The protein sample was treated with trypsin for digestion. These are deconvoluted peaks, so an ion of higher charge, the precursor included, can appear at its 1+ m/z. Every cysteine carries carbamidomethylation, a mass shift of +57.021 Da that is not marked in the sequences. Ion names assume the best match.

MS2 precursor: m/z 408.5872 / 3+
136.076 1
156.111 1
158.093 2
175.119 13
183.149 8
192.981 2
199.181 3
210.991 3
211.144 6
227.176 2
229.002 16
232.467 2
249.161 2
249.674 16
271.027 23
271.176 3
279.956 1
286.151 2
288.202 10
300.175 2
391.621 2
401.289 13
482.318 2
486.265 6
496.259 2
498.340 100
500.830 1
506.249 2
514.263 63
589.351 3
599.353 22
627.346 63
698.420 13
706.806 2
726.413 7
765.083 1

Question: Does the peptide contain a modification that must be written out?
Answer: No.

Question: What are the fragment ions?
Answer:
175.119: y1 +R
288.202: y2 +L
401.289: y3 +L
498.340: y4 +P
249.674: y4++
286.151: b2 +ER
514.263: b4 +VE
627.346: b5 +L
726.413: b6 +V
158.093: y1-NH3
271.176: y2-NH3
486.265: a4
599.353: a5
698.420: a6
183.149: int PL-CO
199.181: int LL-CO
211.144: int PL
227.176: int LL

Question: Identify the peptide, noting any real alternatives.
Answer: ERVELVPLLR - almost certain, 99%